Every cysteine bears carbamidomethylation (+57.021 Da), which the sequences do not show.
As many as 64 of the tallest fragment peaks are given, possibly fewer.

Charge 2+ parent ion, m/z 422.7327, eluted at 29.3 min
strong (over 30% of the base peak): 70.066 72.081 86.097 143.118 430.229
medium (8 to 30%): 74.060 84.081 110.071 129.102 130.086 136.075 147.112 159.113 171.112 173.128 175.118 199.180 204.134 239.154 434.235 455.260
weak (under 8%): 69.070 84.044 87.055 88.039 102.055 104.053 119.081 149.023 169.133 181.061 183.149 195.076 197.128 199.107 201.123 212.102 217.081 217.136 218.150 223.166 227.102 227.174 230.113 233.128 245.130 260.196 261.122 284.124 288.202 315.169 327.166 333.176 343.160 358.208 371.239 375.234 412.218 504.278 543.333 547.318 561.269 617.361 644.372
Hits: {"AVLMPEGK": "99%"}
Modifications: none; Chemical formula: C37H65N9O11S; Calculated monoisotopic mass: 843.4524 Da; Error: -1.9 ppm; Share of listed intensity explained: 64%; Backbone bonds with an ion: 6 of 7; Order not fixed by the main ion series: A1-V2
What each peak is: 70.07 imm. P, 72.08 imm. V, 84.04 imm. E-H2O, 84.08 imm. K-NH3, 86.10 imm. L/I, 102.06 imm. E, 104.05 imm. M, 129.10 y1-H2O, 130.09 y1-NH3, 143.12 a2, 147.11 y1, 171.11 b2, 199.11 int. PE-CO, 204.13 y2, 217.14 int. LM-CO, 227.10 int. PE, 245.13 int. LM, 284.12 int. PEG, 315.17 y3-H2O, 333.18 y3, 412.22 y4-H2O, 430.23 y4, 561.27 y5

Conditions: The sample was obtained from Schistosoma mansoni. Digestion protease: trypsin.